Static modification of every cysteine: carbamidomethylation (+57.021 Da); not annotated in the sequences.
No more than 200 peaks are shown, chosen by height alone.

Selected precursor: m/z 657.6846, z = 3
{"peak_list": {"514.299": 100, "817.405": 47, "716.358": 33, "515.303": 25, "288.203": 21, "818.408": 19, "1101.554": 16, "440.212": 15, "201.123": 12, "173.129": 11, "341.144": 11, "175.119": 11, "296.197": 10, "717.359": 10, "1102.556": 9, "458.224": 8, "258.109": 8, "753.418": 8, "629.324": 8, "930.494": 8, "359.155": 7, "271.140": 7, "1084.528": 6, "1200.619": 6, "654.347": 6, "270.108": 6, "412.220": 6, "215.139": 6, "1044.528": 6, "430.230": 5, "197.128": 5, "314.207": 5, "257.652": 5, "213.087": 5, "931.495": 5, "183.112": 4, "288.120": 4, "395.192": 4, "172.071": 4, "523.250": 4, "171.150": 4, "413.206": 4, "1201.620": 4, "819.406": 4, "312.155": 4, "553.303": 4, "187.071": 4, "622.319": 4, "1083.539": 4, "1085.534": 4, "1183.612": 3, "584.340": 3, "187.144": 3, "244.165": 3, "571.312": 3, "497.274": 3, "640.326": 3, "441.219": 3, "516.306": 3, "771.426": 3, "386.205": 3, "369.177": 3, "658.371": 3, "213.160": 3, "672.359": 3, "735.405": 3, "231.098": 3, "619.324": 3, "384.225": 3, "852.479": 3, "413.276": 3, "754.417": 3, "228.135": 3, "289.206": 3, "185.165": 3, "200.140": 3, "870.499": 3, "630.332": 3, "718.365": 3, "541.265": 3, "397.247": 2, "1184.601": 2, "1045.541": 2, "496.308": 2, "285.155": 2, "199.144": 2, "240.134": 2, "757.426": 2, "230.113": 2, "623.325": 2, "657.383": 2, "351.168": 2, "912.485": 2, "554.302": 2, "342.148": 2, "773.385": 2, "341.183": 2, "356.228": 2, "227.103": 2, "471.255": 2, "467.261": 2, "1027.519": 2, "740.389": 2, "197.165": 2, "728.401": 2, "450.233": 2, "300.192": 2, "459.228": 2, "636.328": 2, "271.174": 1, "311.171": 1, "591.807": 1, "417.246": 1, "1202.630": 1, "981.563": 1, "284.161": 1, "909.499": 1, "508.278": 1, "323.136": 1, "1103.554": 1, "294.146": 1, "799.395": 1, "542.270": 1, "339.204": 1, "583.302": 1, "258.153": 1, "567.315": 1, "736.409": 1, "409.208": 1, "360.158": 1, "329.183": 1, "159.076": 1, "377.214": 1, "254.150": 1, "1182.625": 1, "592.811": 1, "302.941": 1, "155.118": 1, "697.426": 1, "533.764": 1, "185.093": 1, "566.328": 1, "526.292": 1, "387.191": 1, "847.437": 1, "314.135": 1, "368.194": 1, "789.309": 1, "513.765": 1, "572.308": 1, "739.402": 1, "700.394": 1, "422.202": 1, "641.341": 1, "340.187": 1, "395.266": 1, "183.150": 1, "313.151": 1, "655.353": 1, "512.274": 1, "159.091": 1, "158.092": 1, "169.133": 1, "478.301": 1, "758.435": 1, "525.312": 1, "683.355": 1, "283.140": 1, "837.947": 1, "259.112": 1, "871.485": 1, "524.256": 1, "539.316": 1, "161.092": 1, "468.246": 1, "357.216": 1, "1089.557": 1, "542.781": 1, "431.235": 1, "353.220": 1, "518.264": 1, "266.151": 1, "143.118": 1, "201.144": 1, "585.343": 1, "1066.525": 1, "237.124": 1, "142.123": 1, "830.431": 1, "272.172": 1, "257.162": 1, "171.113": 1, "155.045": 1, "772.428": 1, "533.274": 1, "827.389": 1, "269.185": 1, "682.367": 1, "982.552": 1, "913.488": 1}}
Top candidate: AGETVITVVGNLTSDPELR
Conf.: near certain, 99%
Calculated mass: 1970.0320 Da
Error: -0.0 ppm
Intensity explained: 81%
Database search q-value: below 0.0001
Precursor neutral mass: 1970.032 Da
Order not shown by the fragments: A1-E3
Peak assignments:
514.299	y4
817.405	y7
716.358	y6
515.303	y4 M+1
288.203	y2
818.408	y7 M+1
1101.554	y10
440.212	b5-H2O
201.123	internal-TV
173.129	internal-TV-CO
341.144	b4-H2O
175.119	y1
296.197	internal-TVI-H2O
717.359	y6 M+1
1102.556	y10 M+1
458.224	b5
258.109	b3
753.418	b8-H2O
629.324	y5
930.494	y8
359.155	b4
271.140	internal-VGN
1084.528	y10-NH3
1200.619	y11
654.347	b7-H2O
270.108	internal-GET-H2O
215.139	internal-IT
1044.528	y9
430.230	a5
197.128	internal-IT-H2O
314.207	internal-TVI
257.652	y4^2+
213.087	internal-DP
931.495	y8 M+1
183.112	internal-TV-H2O
288.120	internal-GET
172.071	internal-GN
171.150	internal-VV-CO
1201.620	y11 M+1
819.406	y7 M+2
553.303	b6-H2O
187.071	internal-GE
1083.539	y10-H2O
1085.534	y10-NH3 M+1
1183.612	y11-NH3
187.144	internal-IT-CO
571.312	b6
497.274	y4-NH3
441.219	b5-H2O M+1
516.306	y4 M+2
771.426	b8
386.205	internal-GNLT
213.160	internal-VI
672.359	b7
231.098	internal-ET
384.225	internal-VGNL
852.479	b9-H2O
413.276	internal-VITV
754.417	b8-H2O M+1
228.135	internal-NL
289.206	y2 M+1
185.165	internal-VI-CO
200.140	internal-NL-CO
870.499	b9
630.332	y5 M+1
718.365	y6 M+2
1045.541	y9 M+1
285.155	internal-GNL
199.144	internal-VV
757.426	y14^2+
230.113	a3
912.485	y8-H2O
554.302	b6-H2O M+1
342.148	b4-H2O M+1
227.103	internal-PE
1027.519	y9-NH3
300.192	internal-TVV
459.228	b5 M+1
271.174	y2-NH3
311.171	internal-NLT-H2O
591.807	y11-H2O^2+
417.246	y3
1202.630	y11 M+2
909.499	b10-H2O
1103.554	y10 M+2
799.395	y7-H2O
258.153	y4^2+ M+1
409.208	y7^2+
360.158	b4 M+1
329.183	internal-NLT
159.076	internal-GE-CO
1182.625	y11-H2O
185.093	internal-DP-CO
387.191	internal-GETV
513.765	y9-H2O^2+
641.341	y12-H2O^2+
340.187	internal-PEL
655.353	b7-H2O M+1
158.092	y1-NH3
259.112	b3 M+1
357.216	internal-TVVG
431.235	a5 M+1
201.144	internal-NL-CO M+1
772.428	b8 M+1
913.488	y8-H2O M+1

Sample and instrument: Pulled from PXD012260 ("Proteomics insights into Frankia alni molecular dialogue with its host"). This sample is of Frankia alni ACN14a origin. The sample: strain: ACN14a. Digestion of the proteins employed trypsin. The mass spectrometer used for acquisition was Q Exactive.